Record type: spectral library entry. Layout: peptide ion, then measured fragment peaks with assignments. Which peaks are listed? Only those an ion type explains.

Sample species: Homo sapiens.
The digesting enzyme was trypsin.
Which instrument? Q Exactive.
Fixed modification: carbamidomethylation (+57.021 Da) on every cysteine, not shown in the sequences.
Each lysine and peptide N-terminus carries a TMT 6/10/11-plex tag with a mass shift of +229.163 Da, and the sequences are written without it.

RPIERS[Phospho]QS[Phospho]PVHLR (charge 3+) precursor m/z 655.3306
110.07 100 immonium H
112.09 22 immonium R-NH3
158.09 15 y1-NH3
175.12 84 y1
230.17 27 cleaved tag
251.15 14 internal HL
288.20 17 y2
334.19 12 internal PVH
386.27 27 b1
408.23 21 y3-NH3
425.26 15 y3
441.28 13 b5++
475.79 18 b6-H3PO4++
579.38 11 b3-NH3
621.38 80 y5
690.40 17 y6-H3PO4
708.42 14 b4-NH3
725.45 12 b4
Certainty: 99%

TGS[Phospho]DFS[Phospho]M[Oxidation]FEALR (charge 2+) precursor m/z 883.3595
120.08 68 immonium F
158.09 18 y1-NH3
175.12 61 y1
230.17 100 cleaved tag
271.18 12 y2-NH3
288.20 9 y2
331.22 16 b1
359.24 18 y3
388.24 15 b2
457.26 13 b3-H3PO4
488.28 13 y4
572.29 21 b4-H3PO4
635.35 10 y5
Certainty: 99%

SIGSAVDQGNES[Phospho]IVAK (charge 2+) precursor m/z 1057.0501
230.17 100 cleaved tag
289.21 12 a1
317.20 36 b1
376.28 39 y1
402.29 12 a2
412.28 5 b2-H2O
430.29 19 b2
447.31 36 y2
487.31 13 b3
546.34 8 a4
546.38 19 y3
556.33 5 b4-H2O
574.34 25 b4
617.38 13 a5
645.38 24 b5
659.47 5 y4
728.49 7 y5-H3PO4
744.44 16 b6
857.53 5 y6-H3PO4
859.47 37 b7
987.53 8 b8
1008.06 16 parent-H3PO4++
1028.59 11 y8-H3PO4
1156.66 6 y9-H3PO4
1158.59 5 b10
1271.68 6 y10-H3PO4
1287.64 4 b11
1356.66 4 b12-H3PO4
Certainty: 99%